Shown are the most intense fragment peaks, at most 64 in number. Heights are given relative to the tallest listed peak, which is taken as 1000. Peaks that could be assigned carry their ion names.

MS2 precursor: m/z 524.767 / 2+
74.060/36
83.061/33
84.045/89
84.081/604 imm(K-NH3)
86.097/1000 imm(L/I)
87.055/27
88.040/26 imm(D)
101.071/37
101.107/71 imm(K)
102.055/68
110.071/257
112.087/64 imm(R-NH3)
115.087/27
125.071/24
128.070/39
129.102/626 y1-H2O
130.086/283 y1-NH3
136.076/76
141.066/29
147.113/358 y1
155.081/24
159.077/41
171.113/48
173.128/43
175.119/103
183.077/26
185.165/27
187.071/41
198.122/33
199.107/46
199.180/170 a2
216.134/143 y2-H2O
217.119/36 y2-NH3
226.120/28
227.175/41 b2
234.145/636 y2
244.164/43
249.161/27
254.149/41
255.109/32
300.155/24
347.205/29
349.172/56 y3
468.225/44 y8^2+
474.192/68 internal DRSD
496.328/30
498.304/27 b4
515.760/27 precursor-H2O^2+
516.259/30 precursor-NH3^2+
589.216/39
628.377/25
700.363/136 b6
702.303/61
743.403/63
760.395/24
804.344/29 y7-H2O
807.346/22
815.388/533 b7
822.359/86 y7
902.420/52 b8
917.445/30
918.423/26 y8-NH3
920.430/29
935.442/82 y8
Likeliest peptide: ILDRSDDSK (almost certain)
PTMs: none
Bonds covered: 6 of 8
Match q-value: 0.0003
Protein's organism: Saccharomyces cerevisiae
Measured neutral mass: 1047.519 Da
Residues the ladder does not order: D3-R4, S5-D6

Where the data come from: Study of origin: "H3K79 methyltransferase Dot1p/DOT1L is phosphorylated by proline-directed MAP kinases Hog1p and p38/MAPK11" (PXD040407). The specimen is from Saccharomyces cerevisiae. The sample: material: purified Dot1p protein (gel band). Digestion of the proteins employed trypsin. Tandem mass spectra were obtained on Q Exactive HF.